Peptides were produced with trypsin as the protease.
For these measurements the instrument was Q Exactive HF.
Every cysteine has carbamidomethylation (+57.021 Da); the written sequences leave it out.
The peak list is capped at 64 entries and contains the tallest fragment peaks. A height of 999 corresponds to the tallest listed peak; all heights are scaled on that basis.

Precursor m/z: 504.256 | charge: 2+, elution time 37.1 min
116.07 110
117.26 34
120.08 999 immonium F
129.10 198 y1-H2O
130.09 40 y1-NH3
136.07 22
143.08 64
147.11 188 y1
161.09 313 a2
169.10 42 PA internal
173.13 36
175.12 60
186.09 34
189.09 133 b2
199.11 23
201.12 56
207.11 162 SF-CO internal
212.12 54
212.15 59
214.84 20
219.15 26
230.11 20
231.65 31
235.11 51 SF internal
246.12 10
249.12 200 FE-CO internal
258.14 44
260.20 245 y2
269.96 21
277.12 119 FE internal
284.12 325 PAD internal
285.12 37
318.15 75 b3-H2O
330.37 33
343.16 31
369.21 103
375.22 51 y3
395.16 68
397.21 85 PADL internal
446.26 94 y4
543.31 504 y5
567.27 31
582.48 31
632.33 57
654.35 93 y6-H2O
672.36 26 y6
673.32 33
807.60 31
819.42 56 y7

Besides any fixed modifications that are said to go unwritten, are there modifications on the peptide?
No, there is none to report.

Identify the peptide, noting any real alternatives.
TSFEPADLK
Certainty: 0.99
Lower-ranked matches: -

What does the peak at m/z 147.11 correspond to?
Ion y1 is the peak at m/z 147.11: the last residue (K), charge 1+.